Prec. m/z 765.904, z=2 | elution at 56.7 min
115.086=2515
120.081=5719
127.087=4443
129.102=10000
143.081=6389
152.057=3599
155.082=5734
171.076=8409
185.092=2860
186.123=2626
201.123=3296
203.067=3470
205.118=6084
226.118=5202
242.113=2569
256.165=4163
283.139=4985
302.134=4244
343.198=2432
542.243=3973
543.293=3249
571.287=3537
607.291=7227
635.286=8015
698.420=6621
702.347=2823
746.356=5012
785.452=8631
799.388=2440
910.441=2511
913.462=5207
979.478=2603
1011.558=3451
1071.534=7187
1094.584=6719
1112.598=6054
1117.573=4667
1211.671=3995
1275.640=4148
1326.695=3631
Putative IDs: {"AALSAGKVSPETVDSV": 0.99}
Chemical formula: C65H111N17O25
Calculated monoisotopic mass: 1529.7937 Da
Backbone bonds with an ion: 9 of 15
From protein: 3-ketoacyl-CoA thiolase, mitochondrial (ACAA2, P42765)
Organism: Homo sapiens
Fragment annotation:
115.086=2515 [a2]
120.081=5719 [none]
127.087=4443 [none]
129.102=10000 [none]
143.081=6389 [b2]
152.057=3599 [none]
155.082=5734 [none]
171.076=8409 [none]
185.092=2860 [int. SP]
186.123=2626 [int. GK]
201.123=3296 [int. LS]
203.067=3470 [int. DS]
205.118=6084 [y2]
226.118=5202 [none]
242.113=2569 [none]
256.165=4163 [b3]
283.139=4985 [none]
302.134=4244 [y3-H2O]
343.198=2432 [b4]
542.243=3973 [int. PETVD]
543.293=3249 [none]
571.287=3537 [none]
607.291=7227 [none]
635.286=8015 [none]
698.420=6621 [b8]
702.347=2823 [none]
746.356=5012 [y7]
785.452=8631 [b9]
799.388=2440 [none]
910.441=2511 [none]
913.462=5207 [none]
979.478=2603 [none]
1011.558=3451 [none]
1071.534=7187 [none]
1094.584=6719 [b12-H2O]
1112.598=6054 [b12]
1117.573=4667 [y11]
1211.671=3995 [b13]
1275.640=4148 [y13]
1326.695=3631 [b14]

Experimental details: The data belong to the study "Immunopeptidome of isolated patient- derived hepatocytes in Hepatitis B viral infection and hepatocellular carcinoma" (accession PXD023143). Biological source: Homo sapiens. The sample: extract: HLA-I bound peptides (immunoprecipitation). Digestion enzyme: none used. MS2 spectra: HCD, acquired on Orbitrap Fusion Lumos.